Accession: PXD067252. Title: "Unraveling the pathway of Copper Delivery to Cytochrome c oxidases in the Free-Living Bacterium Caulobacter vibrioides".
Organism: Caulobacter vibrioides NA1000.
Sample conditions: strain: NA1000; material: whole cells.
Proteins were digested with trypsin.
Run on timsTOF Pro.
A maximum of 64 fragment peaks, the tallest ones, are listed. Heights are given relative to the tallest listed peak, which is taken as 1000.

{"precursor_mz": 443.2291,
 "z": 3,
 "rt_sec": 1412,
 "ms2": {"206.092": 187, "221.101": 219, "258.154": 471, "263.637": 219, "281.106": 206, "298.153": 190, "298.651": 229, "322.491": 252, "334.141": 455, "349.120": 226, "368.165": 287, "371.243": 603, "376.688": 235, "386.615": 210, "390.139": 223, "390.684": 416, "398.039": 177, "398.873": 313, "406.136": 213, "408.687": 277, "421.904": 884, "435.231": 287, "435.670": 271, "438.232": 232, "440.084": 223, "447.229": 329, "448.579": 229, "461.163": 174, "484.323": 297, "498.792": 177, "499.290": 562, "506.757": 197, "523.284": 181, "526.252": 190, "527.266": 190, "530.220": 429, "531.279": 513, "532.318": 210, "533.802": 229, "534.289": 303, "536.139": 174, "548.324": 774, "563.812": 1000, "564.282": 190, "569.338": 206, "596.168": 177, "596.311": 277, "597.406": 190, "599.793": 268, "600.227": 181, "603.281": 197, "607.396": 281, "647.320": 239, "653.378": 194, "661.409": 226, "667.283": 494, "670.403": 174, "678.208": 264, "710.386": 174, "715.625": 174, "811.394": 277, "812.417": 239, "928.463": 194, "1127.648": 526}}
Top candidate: HEREDLLLM(+15.99)R
Confidence: probable
Calculated monoisotopic mass: 1326.6714 Da
Precursor error: -4.5 ppm
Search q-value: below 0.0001
Protein: Arginine biosynthesis bifunctional protein ArgJ (argJ, Q9A3Y4)
Fragment annotation:
m/z 258.154: y2-CH4SO
m/z 334.141: b5²⁺
m/z 371.243: y3-CH4SO
m/z 390.684: b6²⁺
m/z 447.229: b7²⁺
m/z 484.323: y4-CH4SO
m/z 548.324: y4
m/z 597.406: y5-CH4SO
m/z 661.409: y5
m/z 667.283: b5